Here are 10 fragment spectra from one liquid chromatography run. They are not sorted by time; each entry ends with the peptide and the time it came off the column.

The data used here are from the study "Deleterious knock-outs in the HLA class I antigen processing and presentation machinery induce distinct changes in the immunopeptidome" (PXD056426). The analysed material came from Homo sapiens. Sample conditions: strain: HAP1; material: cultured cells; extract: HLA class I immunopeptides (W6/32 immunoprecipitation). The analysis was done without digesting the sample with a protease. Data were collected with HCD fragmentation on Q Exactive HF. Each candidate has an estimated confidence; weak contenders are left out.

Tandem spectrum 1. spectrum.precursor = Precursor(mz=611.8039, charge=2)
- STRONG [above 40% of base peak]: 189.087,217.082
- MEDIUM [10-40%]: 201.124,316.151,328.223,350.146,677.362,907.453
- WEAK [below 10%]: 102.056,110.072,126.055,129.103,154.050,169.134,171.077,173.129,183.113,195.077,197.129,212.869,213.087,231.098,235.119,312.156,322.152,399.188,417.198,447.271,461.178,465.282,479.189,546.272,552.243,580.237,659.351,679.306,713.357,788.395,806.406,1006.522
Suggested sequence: SEVTEPDHPVL
Certainty: high, 99%
Explained peaks: 217.08 is b2 | 189.09 is a2 | 677.36 is y6 | 907.45 is y8 | 350.15 is PDH internal | 316.15 is b3 | 328.22 is y3 | 201.12 is VT internal | 1006.52 is y9 | 110.07 is imm H | 183.11 is VT-H2O internal | 197.13 is PV internal | 465.28 is y4 | 806.41 is y7 | 399.19 is b4-H2O | 173.13 is VT-CO internal | 447.27 is y4-H2O | 231.10 is TE internal | 788.40 is y7-H2O | 546.27 is PDHPV internal | 417.20 is b4 | 169.13 is PV-CO internal | 659.35 is y6-H2O | 479.19 is EPDH internal | 235.12 is HP internal | 102.06 is imm E | 213.09 is PD internal
Eluted at 61.8 min

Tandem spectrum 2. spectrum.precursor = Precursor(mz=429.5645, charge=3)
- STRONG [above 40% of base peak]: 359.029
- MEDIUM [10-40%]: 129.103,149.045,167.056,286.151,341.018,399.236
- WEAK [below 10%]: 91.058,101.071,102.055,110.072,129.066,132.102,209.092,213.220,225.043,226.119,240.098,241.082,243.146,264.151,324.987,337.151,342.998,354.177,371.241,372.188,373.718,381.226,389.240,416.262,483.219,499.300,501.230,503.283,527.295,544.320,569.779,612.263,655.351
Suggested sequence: RELQQENKEL
Certainty: high, 99%
Explained peaks: 399.24 is b3 | 286.15 is b2 | 527.30 is b4 | 101.07 is imm Q | 371.24 is a3 | 132.10 is y1 | 102.06 is imm E | 372.19 is ENK internal | 499.30 is a4 | 503.28 is y4 | 389.24 is y3 | 655.35 is b5 | 264.15 is b4^2+ | 501.23 is ENKE internal | 354.18 is ENK-H2O internal | 381.23 is b3-H2O | 569.78 is b9-NH3^2+
Eluted at 28.6 min

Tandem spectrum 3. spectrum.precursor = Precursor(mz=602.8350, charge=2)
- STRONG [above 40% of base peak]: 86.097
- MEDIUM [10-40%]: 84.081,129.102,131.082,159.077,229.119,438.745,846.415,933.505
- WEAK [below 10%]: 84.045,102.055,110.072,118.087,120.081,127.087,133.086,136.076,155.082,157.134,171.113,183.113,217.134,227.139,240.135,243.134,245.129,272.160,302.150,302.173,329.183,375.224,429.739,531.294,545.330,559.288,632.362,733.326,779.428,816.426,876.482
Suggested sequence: SAIGPFSGLKEV
Certainty: high, 99%
Explained peaks: 86.10 is imm L/I | 933.51 is y9 | 159.08 is b2 | 131.08 is a2 | 229.12 is y2-H2O | 84.08 is imm K-NH3 | 438.75 is y8^2+ | 375.22 is y3 | 876.48 is y8 | 632.36 is y6 | 120.08 is imm F | 118.09 is y1 | 155.08 is GP internal | 84.05 is imm E-H2O | 272.16 is b3 | 102.06 is imm E | 329.18 is b4 | 545.33 is y5 | 779.43 is y7 | 171.11 is IG internal | 245.13 is PF internal | 217.13 is PF-CO internal | 302.15 is GPF internal | 127.09 is GP-CO internal | 429.74 is y8-H2O^2+
Eluted at 88.9 min

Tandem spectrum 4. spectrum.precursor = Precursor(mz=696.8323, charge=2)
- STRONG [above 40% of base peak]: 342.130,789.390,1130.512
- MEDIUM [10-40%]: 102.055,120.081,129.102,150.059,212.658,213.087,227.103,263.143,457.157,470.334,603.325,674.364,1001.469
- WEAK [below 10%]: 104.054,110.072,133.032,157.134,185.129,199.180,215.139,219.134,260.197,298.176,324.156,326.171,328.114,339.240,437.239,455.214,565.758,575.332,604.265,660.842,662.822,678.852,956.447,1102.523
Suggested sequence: REFGIADPDEIM
Certainty: high, 99%
Explained peaks: 789.39 is b7 | 1130.51 is b10 | 342.13 is PDE internal | 150.06 is y1 | 213.09 is DP internal | 1001.47 is b9 | 263.14 is y2 | 102.06 is imm E | 674.36 is b6 | 603.33 is b5 | 120.08 is imm F | 457.16 is DPDE internal | 1102.52 is a10 | 157.13 is IA-CO internal | 575.33 is a5 | 104.05 is imm M | 328.11 is DPD internal | 455.21 is PDEI internal | 565.76 is b10^2+ | 604.27 is y5 | 185.13 is IA internal
Eluted at 91.1 min

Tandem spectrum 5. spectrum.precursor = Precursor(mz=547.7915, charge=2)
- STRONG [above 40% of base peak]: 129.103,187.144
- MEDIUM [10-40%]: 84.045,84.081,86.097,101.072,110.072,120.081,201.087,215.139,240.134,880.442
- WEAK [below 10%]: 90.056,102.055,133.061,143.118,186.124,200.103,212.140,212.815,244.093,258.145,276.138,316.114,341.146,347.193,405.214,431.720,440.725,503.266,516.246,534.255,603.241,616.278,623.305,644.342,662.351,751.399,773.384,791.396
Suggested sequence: TIEKFEKEA
Certainty: high, 99%
Explained peaks: 187.14 is a2 | 84.08 is imm K-NH3 | 201.09 is y2-H2O | 215.14 is b2 | 120.08 is imm F | 240.13 is EK-H2O internal | 86.10 is imm L/I | 880.44 is y7 | 84.05 is imm E-H2O | 102.06 is imm E | 347.19 is y3 | 405.21 is EKF internal | 90.06 is y1 | 751.40 is y6 | 258.15 is EK internal | 623.31 is y5 | 534.26 is EKFE internal | 503.27 is b8^2+ | 440.73 is y7^2+ | 431.72 is y7-H2O^2+
Eluted at 34.7 min

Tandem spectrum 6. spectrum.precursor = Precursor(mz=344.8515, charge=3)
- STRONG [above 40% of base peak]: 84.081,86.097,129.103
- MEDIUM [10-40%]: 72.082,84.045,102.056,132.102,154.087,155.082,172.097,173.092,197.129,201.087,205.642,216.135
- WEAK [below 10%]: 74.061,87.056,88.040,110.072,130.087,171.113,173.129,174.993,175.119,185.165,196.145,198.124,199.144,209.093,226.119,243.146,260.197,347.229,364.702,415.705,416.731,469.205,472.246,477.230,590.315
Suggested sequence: AENKDQSKL
Certainty: high, 99%
Explained peaks: 84.08 is imm K-NH3 | 86.10 is imm L/I | 173.09 is a2 | 102.06 is imm E | 84.05 is imm E-H2O | 201.09 is b2 | 132.10 is y1 | 590.32 is y5 | 416.73 is y7^2+ | 472.25 is y8-H2O^2+ | 88.04 is imm D | 260.20 is y2 | 87.06 is imm N | 347.23 is y3
Eluted at 12.1 min

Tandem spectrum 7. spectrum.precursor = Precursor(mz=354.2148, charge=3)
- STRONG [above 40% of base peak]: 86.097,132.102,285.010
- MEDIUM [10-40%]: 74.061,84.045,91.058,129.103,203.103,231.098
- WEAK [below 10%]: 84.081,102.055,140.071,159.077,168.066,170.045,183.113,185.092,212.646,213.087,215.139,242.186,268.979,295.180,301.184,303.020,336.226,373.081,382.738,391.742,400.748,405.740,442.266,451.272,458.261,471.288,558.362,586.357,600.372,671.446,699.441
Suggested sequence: TEIKKTEVL
Certainty: high, 99%
Explained peaks: 86.10 is imm L/I | 132.10 is y1 | 203.10 is a2 | 231.10 is b2 | 74.06 is a1 | 84.05 is imm E-H2O | 699.44 is y6-H2O | 84.08 is imm K-NH3 | 102.06 is imm E | 213.09 is b2-H2O | 295.18 is y5^2+ | 600.37 is b5 | 458.26 is KTEV internal | 471.29 is y8-H2O^2+ | 242.19 is IK internal
Eluted at 39.5 min

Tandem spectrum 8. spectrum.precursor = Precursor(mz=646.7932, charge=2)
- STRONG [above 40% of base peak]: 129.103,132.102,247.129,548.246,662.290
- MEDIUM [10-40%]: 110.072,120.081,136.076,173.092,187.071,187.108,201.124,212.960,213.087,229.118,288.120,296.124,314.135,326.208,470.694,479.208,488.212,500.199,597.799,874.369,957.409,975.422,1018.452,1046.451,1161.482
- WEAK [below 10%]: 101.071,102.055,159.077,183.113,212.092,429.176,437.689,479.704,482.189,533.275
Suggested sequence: REFDNPDTADL
Certainty: high, 99%
Explained peaks: 662.29 is b5 | 247.13 is y2 | 132.10 is y1 | 548.25 is b4 | 874.37 is b7 | 213.09 is PD internal | 296.12 is PDT-H2O internal | 1161.48 is b10 | 488.21 is b8^2+ | 500.20 is PDTAD internal | 229.12 is y2-H2O | 120.08 is imm F | 957.41 is b8-H2O | 1046.45 is b9 | 314.14 is PDT internal | 187.07 is AD internal | 975.42 is b8 | 173.09 is TA internal | 288.12 is DTA internal | 479.21 is b8-H2O^2+ | 429.18 is b7-NH3^2+ | 159.08 is AD-CO internal | 437.69 is b7^2+ | 479.70 is b8-NH3^2+ | 102.06 is imm E
Eluted at 60.2 min

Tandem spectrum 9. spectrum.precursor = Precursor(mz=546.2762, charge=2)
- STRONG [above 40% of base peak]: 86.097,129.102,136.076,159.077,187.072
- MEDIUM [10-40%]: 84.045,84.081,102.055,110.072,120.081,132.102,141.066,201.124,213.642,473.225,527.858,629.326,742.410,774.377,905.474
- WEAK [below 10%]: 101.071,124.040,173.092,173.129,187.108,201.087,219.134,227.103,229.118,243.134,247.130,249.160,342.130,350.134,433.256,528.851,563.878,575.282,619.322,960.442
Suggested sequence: GEYLRPEDL
Certainty: high, 99%
Explained peaks: 136.08 is imm Y | 86.10 is imm L/I | 159.08 is a2 | 187.07 is b2 | 905.47 is y7 | 132.10 is y1 | 629.33 is y5 | 742.41 is y6 | 84.05 is imm E-H2O | 102.06 is imm E | 473.23 is y4 | 350.13 is b3 | 619.32 is b5 | 227.10 is PE internal | 433.26 is YLR internal | 229.12 is y2-H2O | 247.13 is y2 | 342.13 is PED internal | 960.44 is b8
Eluted at 67.8 min

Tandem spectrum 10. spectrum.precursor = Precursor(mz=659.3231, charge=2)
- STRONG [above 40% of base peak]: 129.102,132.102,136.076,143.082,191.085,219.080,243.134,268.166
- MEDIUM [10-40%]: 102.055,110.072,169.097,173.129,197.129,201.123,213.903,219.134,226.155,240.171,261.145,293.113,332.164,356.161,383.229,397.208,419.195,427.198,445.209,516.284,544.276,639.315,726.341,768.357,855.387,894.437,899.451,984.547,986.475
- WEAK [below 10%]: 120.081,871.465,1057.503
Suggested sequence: SMLSPKSYYEL
Certainty: fairly high, 90%
Explained peaks: 191.09 is a2 | 219.08 is b2 | 136.08 is imm Y | 132.10 is y1 | 243.13 is y2-H2O | 102.06 is imm E | 768.36 is PKSYYE internal | 226.16 is PK internal | 201.12 is LS internal | 899.45 is y7 | 639.32 is PKSYY internal | 332.16 is b3 | 894.44 is b8 | 173.13 is LS-CO internal | 293.11 is YE internal | 986.48 is y8 | 261.15 is y2 | 419.20 is b4 | 1057.50 is b9
Eluted at 83.8 min